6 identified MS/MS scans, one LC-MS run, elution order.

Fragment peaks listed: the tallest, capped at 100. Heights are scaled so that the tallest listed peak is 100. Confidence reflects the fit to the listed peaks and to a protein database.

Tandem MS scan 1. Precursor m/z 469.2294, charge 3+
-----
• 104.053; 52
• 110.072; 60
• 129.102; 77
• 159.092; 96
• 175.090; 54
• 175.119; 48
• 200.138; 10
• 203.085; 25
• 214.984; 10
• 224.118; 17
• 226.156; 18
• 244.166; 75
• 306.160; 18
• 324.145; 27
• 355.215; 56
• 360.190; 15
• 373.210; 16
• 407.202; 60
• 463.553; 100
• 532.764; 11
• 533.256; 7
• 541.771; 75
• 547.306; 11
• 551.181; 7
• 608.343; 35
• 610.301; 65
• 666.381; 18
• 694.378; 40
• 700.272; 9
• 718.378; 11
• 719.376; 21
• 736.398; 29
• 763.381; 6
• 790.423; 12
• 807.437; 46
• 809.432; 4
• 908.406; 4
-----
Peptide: WHEDELRHQR 0.90
Formula: C60H88N22O18 | Intensity explained: 49% | Cleavages seen: 4 of 9 | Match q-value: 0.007
What each peak is: 175.119 -> y1, 355.215 -> y5^2+, 541.771 -> y8^2+, 610.301 -> y9^2+, 407.202 -> y9^3+, 324.145 -> b2, 532.764 -> y8-H2O^2+, 533.256 -> y8-NH3^2+, 463.553 -> precursor-NH3^3+, 110.072 -> Imm-H, 159.092 -> Imm-W

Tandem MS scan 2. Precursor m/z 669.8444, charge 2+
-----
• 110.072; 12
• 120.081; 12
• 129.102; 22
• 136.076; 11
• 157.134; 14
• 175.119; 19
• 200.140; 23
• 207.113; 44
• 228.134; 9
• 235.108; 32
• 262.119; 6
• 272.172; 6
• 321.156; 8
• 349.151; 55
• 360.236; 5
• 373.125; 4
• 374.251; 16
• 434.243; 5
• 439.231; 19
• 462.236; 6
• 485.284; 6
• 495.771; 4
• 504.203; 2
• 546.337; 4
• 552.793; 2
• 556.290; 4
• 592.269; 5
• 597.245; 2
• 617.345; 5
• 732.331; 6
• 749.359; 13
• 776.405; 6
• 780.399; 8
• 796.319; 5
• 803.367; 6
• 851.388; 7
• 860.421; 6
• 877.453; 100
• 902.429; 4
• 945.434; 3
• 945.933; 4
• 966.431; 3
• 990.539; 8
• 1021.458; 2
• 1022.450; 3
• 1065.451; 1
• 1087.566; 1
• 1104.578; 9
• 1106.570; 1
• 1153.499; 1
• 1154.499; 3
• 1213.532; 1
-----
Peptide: SFNLPYQDARK 0.99
Formula: C60H91N17O18 | Intensity explained: 72% | Cleavages seen: 5 of 10 | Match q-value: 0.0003
What each peak is: 374.251 -> y3, 780.399 -> y6, 877.453 -> y7, 439.231 -> y7^2+, 990.539 -> y8, 495.771 -> y8^2+, 1104.578 -> y9, 552.793 -> y9^2+, 235.108 -> b2, 349.151 -> b3, 462.236 -> b4, 129.102 -> y1-H2O, 860.421 -> y7-NH3, 207.113 -> a2, 321.156 -> a3, 434.243 -> a4, 200.140 -> int NL-CO, 228.134 -> int NL, 262.119 -> int FN, 120.081 -> Imm-F, 136.076 -> Imm-Y

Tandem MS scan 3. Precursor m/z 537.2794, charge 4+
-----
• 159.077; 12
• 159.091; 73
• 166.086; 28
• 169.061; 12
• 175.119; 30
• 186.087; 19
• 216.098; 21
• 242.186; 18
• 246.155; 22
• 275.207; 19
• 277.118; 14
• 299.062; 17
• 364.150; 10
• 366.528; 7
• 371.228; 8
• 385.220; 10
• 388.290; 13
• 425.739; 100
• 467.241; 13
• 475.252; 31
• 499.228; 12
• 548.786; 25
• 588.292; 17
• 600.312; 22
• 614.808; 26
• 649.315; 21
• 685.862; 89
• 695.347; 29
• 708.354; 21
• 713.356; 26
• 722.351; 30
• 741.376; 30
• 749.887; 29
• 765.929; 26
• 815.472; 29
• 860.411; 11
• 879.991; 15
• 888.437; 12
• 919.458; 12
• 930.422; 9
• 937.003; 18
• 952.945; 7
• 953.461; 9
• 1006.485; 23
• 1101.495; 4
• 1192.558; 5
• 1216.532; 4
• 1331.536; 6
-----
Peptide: IKEGSSRPVWSDDDWLKK 0.90
Formula: C96H148N26O30 | Intensity explained: 18% | Cleavages seen: 7 of 17 | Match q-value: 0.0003
What each peak is: 275.207 -> y2, 388.290 -> y3, 919.458 -> y7, 1006.485 -> y8, 1192.558 -> y9, 888.437 -> y15^2+, 242.186 -> b2, 371.228 -> b3, 159.091 -> Imm-W

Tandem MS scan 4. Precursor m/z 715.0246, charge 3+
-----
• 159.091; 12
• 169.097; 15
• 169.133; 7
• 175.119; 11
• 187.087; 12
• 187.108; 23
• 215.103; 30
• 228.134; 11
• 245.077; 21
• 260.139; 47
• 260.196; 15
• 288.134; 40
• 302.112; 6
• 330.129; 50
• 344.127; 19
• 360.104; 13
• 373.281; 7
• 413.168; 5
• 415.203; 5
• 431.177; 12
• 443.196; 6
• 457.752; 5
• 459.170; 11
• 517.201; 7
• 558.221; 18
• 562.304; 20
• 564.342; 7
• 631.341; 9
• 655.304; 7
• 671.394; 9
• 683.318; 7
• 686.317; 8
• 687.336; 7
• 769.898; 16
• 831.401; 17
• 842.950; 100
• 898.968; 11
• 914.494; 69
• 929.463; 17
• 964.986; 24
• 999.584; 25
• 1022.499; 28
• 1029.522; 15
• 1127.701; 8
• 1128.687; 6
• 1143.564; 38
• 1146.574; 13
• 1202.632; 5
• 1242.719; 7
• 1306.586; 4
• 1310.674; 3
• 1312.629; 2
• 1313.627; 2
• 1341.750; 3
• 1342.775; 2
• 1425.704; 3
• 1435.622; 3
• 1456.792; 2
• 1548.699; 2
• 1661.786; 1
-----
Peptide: VDDEPMDVDKGPGSAKELIK 0.99
Formula: C91H151N23O34S | Intensity explained: 45% | Cleavages seen: 10 of 19 | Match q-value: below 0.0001
What each peak is: 260.196 -> y2, 373.281 -> y3, 999.584 -> y10, 564.342 -> y11^2+, 671.394 -> y13^2+, 1456.792 -> y14, 842.950 -> y16^2+, 964.986 -> y18^2+, 1022.499 -> y19^2+, 215.103 -> b2, 330.129 -> b3, 459.170 -> b4, 187.108 -> a2, 431.177 -> a4, 344.127 -> int PMD, 360.104 -> int DDE, 443.196 -> int PMDV, 558.221 -> int PMDVD, 686.317 -> int PMDVDK

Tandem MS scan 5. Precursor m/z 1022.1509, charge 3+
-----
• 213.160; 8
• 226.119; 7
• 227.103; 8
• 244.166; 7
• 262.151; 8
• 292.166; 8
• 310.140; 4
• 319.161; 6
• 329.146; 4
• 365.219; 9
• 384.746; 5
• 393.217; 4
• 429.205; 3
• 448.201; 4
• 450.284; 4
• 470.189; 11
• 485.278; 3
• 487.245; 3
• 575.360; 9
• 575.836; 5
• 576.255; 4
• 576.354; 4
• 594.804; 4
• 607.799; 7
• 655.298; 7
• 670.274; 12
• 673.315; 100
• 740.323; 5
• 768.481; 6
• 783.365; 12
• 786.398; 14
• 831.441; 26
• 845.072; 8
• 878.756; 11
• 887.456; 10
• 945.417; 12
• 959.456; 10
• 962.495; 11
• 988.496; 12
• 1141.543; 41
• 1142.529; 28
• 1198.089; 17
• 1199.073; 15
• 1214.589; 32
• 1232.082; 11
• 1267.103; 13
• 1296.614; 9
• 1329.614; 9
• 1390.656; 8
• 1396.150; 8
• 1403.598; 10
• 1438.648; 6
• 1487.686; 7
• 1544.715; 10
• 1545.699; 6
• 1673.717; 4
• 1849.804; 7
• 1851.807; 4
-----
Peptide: VIYKAPSENWAMEGGTDPETTLPGAEDGK picked at isotope +1 0.90
Formula: C133H203N33O48S | Intensity explained: 41% | Cleavages seen: 14 of 28
What each peak is: 319.161 -> y3, 448.201 -> y4, 576.255 -> y6, 673.315 -> y7, 786.398 -> y8, 887.456 -> y9, 988.496 -> y10, 1214.589 -> y12, 607.799 -> y12^2+, 1329.614 -> y13, 1487.686 -> y15, 1544.715 -> y16, 213.160 -> b2, 575.360 -> b5, 594.804 -> b10^2+, 655.298 -> y7-H2O, 226.119 -> int PGA, 470.189 -> int PGAED

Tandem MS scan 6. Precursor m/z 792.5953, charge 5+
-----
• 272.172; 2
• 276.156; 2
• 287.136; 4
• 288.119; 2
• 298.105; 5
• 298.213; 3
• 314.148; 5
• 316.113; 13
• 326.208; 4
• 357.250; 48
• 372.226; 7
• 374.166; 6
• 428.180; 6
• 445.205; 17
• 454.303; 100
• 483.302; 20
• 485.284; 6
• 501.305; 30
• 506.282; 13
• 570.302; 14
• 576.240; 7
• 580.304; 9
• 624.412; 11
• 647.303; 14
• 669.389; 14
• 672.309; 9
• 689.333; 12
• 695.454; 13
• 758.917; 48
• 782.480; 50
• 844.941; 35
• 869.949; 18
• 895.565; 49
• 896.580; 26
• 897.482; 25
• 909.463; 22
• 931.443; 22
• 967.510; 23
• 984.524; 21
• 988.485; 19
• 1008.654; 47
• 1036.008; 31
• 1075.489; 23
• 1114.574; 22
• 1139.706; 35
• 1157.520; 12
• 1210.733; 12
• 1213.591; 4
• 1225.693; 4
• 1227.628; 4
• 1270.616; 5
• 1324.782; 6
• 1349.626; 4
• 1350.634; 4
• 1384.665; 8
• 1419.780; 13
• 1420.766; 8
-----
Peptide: RLNVWDLSKIGEEQSAEDAEDGPPELLFIHGGHTAK 0.90
Formula: C174H268N48O58 | Intensity explained: 33% | Cleavages seen: 12 of 35 | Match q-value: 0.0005
What each peak is: 570.302 -> y6, 967.510 -> y9, 1419.780 -> y13, 758.917 -> y14^2+, 506.282 -> y14^3+, 844.941 -> y16^2+, 909.463 -> y17^2+, 483.302 -> b4, 669.389 -> b5, 897.482 -> b7, 984.524 -> b8, 1225.693 -> b10, 1036.008 -> b18^2+, 1270.616 -> b23^2+, 869.949 -> b15-NH3^2+, 287.136 -> int QSA, 288.119 -> int SAE, 298.105 -> int GEE-H2O, 316.113 -> int GEE
Looks chimeric with: ASTNAMLISAGLPPLK, charge 2, m/z 792.45; its peaks: 357.250 -> y3, 374.166 -> b4, 445.205 -> b5, 454.303 -> y4, 576.240 -> b6, 624.412 -> y6, 689.333 -> b7, 782.480 -> y8, 895.565 -> y9

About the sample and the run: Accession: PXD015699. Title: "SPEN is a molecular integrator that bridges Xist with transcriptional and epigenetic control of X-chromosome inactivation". The sample was prepared from Mus musculus. Recorded for this sample: material: nuclear extract; extract: GFP-trap immunoprecipitate. The enzyme used for digestion was trypsin. Spectra were recorded on Q Exactive HF-X using HCD fragmentation.